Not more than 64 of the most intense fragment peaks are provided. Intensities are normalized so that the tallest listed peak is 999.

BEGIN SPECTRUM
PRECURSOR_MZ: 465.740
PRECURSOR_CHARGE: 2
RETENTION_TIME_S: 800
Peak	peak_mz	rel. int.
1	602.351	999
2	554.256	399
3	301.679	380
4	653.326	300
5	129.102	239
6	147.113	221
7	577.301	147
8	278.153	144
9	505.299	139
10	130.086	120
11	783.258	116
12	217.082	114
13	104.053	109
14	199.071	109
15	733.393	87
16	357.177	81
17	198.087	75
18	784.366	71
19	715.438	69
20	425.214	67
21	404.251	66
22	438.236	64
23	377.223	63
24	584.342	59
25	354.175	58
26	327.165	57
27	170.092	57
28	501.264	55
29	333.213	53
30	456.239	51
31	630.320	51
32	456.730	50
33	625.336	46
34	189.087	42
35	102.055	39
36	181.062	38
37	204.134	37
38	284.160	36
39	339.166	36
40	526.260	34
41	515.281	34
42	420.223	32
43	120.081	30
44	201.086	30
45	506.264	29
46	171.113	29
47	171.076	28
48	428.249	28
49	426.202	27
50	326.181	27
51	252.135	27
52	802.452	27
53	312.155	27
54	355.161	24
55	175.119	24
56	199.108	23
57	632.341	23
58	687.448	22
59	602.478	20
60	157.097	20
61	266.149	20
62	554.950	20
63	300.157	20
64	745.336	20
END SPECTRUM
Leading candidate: QS(-18.01)GVAEVMK [0.85]
Modified residues: dehydration on S2
Calculated monoisotopic mass: 929.4641 Da
Bond coverage: 6 of 8
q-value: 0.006
Species: Akkermansia muciniphila
Residues whose order the peaks leave open: Q1-S2, G3-V4
Assignments: 102.055 (immonium E); 104.053 (immonium M); 129.102 (y1-H2O); 130.086 (y1-NH3); 147.113 (y1); 170.092 (a2); 181.062 (b2-NH3); 198.087 (b2); 278.153 (y2); 300.157 (int VAE); 326.181 (a4); 354.175 (b4); 357.177 (int GVAE); 377.223 (y3); 425.214 (b5); 456.730 (p-H2O++); 506.264 (y4); 526.260 (a6); 554.256 (b6); 577.301 (y5); 653.326 (b7); 733.393 (y7); 784.366 (b8)

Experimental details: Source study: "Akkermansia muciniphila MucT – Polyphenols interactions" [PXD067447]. Species: Akkermansia muciniphila ATCC BAA-835. Conditions of this sample: strain: MucT (ATCC BAA-835); material: cells; medium: basal medium; treatment: vehicle control; time: 21 h. The digest was prepared with trypsin. Instrument used: Orbitrap Exploris 480. Fragmentation used: HCD.